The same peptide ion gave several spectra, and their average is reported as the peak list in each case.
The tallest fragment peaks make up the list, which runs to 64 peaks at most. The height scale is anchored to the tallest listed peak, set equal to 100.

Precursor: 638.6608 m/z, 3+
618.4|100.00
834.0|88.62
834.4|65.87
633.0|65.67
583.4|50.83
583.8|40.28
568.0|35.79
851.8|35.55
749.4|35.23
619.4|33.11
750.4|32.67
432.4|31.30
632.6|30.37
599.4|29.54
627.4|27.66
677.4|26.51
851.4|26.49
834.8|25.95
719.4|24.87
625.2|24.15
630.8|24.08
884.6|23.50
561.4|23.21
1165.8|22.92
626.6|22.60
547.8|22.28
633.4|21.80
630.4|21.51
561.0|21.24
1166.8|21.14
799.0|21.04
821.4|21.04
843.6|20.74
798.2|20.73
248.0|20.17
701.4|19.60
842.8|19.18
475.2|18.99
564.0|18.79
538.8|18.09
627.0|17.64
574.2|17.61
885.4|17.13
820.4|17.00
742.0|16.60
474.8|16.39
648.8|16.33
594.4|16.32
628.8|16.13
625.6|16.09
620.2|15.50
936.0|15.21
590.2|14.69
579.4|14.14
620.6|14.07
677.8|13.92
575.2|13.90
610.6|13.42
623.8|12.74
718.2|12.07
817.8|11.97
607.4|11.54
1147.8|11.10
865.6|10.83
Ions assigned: [(618.4, "y6"), (834.0, "b15(2+)"), (633.0, "parent-18(3+)"), (583.4, "b10(2+)"), (851.8, "y15(2+)"), (749.4, "y7"), (619.4, "y6 13C"), (432.4, "y4"), (677.4, "b12(2+)"), (884.6, "b16(2+)"), (561.4, "y5"), (1165.8, "b10"), (547.8, "b9(2+)"), (1166.8, "b10 13C"), (701.4, "b6-17"), (538.8, "b9-18(2+)"), (820.4, "y8"), (742.0, "b13(2+)"), (474.8, "y9(2+) or b8-18(2+)"), (648.8, "b11(2+)"), (865.6, "b7")]
What it could be:
* VITFEQFTQAMGELATK	99%
PTMs: none
Theoretical neutral mass: 1912.9605 Da
Bond coverage: 9 of 16
Order taken from the database: V1-I2, T3-F7, T8-Q9, L14-A15

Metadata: Organism: Danio rerio. The technique used to fragment the peptides was CID. Fragment masses are of low resolution, good to about 0.5 m/z.